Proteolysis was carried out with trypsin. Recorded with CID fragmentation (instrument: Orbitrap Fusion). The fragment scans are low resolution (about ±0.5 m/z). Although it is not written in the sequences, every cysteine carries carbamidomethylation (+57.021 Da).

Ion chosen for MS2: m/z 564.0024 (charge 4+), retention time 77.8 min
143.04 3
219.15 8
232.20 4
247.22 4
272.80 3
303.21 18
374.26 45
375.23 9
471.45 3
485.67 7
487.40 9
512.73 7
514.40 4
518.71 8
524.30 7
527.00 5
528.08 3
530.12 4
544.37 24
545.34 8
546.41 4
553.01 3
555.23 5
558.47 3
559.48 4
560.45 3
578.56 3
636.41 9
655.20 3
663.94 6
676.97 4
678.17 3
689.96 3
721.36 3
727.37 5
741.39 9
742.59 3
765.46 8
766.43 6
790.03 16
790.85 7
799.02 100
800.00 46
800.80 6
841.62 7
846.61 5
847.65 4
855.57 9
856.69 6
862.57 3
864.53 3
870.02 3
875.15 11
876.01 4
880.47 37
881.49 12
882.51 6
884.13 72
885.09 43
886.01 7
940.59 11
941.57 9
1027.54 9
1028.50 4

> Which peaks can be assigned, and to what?
232.20 (y2), 303.21 (y3), 374.26 (y4), 375.23 (y4 13C), 487.40 (y5), 544.37 (y6), 545.34 (y6 13C), 676.97 (b11 2+), 741.39 (b12 2+), 790.03 (b13-H2O 2+), 799.02 (b13 2+), 855.57 (b14 2+), 875.15 (b15-H2O 2+), 884.13 (b15 2+), 940.59 (b16 2+)

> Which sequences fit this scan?
KEDCFDGDHTFEDIGLAAGR, 0.99

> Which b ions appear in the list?
b11, b12, b13, b14, b15 and b16.

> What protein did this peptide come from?
HMG domain-containing protein 4 (HMGXB4, Q9UGU5), residues 9 to 28.

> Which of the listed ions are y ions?
y2, y3, y4, y5 and y6.